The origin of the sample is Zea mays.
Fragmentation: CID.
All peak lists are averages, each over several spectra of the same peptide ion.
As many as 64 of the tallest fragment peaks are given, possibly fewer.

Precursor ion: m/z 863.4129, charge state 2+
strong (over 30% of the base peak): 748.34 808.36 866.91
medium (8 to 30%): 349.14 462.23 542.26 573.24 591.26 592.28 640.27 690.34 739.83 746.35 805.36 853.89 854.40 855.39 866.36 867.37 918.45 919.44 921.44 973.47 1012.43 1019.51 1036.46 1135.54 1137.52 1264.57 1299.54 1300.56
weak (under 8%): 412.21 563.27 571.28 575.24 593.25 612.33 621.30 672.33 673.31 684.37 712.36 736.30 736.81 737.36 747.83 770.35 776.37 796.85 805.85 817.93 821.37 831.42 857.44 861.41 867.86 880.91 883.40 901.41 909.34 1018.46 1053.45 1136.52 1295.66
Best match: FSNLEVDLPAM[Oxidation]M[Oxidation]AQK
Estimated probability: 99%
Competing matches: none in contention
Modifications: oxidation on M11 and oxidation on M12
Molecular formula: C74H120N18O25S2
Calculated monoisotopic mass: 1724.8113 Da
Backbone bonds with an ion: 8 of 14
What each peak is:
m/z 349.14: b3
m/z 462.23: b4
m/z 563.27: a5
m/z 591.26: b5
m/z 640.27: y5
m/z 672.33: b6-18
m/z 673.31: b6-17
m/z 690.34: b6
m/z 737.36: y13-18^2
m/z 746.35: y13^2
m/z 805.36: b7
m/z 808.36: y7
m/z 854.40: parent-18^2
m/z 857.44: y8-64
m/z 901.41: b8-17
m/z 918.45: b8
m/z 921.44: y8
m/z 1018.46: y9-18
m/z 1036.46: y9
m/z 1135.54: y10
m/z 1264.57: y11